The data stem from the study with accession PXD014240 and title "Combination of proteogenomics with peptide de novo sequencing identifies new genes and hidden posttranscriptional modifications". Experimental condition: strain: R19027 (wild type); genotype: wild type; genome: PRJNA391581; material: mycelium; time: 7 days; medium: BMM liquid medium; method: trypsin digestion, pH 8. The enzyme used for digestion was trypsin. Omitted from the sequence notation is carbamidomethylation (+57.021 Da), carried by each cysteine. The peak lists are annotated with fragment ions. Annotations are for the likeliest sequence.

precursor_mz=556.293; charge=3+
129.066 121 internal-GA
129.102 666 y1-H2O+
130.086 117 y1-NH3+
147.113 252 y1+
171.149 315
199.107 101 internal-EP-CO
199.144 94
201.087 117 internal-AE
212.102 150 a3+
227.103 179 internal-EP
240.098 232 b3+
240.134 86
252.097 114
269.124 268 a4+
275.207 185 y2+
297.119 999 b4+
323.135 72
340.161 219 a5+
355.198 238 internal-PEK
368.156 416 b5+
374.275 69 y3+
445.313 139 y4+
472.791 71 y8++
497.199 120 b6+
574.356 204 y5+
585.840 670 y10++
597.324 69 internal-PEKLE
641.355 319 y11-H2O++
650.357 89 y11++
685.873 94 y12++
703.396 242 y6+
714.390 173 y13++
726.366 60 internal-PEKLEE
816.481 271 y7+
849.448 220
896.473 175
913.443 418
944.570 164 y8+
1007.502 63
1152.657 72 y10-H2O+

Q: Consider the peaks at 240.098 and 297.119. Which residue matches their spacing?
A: The spacing of 57.021 matches glycine (G), whose residue mass is 57.021.

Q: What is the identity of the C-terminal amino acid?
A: K = lysine.

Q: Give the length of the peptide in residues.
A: Number of residues: 16.

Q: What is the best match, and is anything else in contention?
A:
1) (pyro)-QGAGAEPEKLEEAVKK (0.99)

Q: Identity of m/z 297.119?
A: The annotation at m/z 297.119 is b4+, which stands for the first 4 residues (QGAG), charge 1+.

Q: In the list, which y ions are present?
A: y1, y2, y3, y4, y5, y6, y7, y8, y10, y11, y12 and y13.

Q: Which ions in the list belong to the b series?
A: b3, b4, b5 and b6.

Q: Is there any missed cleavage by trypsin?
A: n = 2; after K9 and K15.